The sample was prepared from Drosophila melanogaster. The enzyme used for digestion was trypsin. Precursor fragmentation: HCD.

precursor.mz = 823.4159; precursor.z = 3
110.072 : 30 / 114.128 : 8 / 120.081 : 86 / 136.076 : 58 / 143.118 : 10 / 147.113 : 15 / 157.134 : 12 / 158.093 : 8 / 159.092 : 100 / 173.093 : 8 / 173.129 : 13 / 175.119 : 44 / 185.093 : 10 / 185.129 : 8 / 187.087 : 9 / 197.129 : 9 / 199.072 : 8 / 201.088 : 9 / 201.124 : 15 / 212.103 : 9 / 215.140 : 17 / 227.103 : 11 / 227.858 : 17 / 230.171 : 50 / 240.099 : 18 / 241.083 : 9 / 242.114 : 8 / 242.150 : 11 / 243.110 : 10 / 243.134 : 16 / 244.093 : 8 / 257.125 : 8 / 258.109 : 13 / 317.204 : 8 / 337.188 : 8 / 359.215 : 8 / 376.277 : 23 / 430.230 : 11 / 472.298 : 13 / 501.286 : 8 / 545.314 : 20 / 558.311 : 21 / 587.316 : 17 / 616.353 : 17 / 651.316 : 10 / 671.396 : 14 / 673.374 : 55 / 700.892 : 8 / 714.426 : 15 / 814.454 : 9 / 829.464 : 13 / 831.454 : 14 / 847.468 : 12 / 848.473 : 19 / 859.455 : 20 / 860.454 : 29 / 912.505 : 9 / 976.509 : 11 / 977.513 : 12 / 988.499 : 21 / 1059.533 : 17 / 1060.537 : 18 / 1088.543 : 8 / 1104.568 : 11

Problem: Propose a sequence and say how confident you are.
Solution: (tmt)-SVEAGWEALQQEFISLM(ox)ER
Probability: 99%

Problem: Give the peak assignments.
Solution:
120.081 imm(F)
158.093 y1-NH3
159.092 imm(W)
175.119 y1
230.171 intact tag
240.099 internal-EAG-H2O
258.109 internal-EAG
317.204 b1
545.314 b3
587.316 y5-CH4SO
616.353 b4
651.316 y5
673.374 b5
831.454 a6
847.468 y7-CH4SO
859.455 b6
976.509 y8-CH4SO
977.513 y8-CH4SO iso1
988.499 b7
1059.533 b8
1060.537 b8 iso1
1104.568 y9-CH4SO

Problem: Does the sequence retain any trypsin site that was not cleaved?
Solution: No missed sites.

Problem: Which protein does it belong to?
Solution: Dynamin-like GTPase OPA1, mitochondrial (Opa1, A1Z9N0), residues 680 to 698; number of other genes with the same peptide: 1.

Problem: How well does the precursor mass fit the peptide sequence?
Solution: Calculation gives m/z 823.4158, hence an error of +0.1 ppm.